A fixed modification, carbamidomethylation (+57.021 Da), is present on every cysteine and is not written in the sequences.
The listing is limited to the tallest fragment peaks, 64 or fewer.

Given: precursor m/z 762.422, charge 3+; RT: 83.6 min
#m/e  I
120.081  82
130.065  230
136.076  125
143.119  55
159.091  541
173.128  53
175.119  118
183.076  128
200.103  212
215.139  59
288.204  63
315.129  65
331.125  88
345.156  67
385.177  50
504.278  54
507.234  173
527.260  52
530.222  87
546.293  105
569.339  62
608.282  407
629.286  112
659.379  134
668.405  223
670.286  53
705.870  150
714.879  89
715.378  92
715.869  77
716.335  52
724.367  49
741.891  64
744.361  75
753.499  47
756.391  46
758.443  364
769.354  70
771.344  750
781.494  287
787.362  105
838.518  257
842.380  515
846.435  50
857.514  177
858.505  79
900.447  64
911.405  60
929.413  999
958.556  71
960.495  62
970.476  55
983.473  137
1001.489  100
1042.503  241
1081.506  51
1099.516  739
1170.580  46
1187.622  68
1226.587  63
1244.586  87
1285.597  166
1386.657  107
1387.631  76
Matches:
  RLGELVLGPYDNTVVLEELR (99%)
Elemental formula: C102H169N27O32; Intensity explained: 28%; Bonds covered: 12 of 19; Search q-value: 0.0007; Precursor neutral mass: 2284.244 Da; Stretches of unproven order: R1-L5, P9-Y10, D11-N12
Peak identities:
y1+	175.119
y2+	288.204
y4+	546.293
y5+	659.379
y6+	758.443
y7+	857.514
y8+	958.556
y10+	1187.622
y12++	724.367
b5+	569.339
b6+	668.405
b7+	781.494
b8+	838.518
b13++	714.879
y10-NH3+	1170.580
y12-H2O++	715.378
y12-NH3++	715.869
y13-NH3++	744.361
b13-H2O++	705.870
a7+	753.499
DNT internal	331.125
imm(Y)	136.076
Probable co-eluting peptide: AQDSGAVSALTWGLSAYTCATR, 3+, precursor 762.70. Ions: b2+ 200.103, b3+ 315.129, y4+ 507.234, b6+ 530.222, y5+ 608.282, b7+ 629.286, y6+ 771.344, b9+ 787.362, y7+ 842.380, b10+ 900.447, y8+ 929.413, b11+ 1001.489, y9+ 1042.503, y10+ 1099.516, b13+ 1244.586, y11+ 1285.597, y12+ 1386.657

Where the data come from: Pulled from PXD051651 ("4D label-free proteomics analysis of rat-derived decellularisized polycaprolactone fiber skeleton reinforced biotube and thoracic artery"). This one is from Rattus norvegicus. Experimental condition: material: decellularized polycaprolactone fiber reinforced biotube. The peptides come from proteins digested with trypsin. Fragmentation by HCD; spectra measured on Orbitrap Fusion.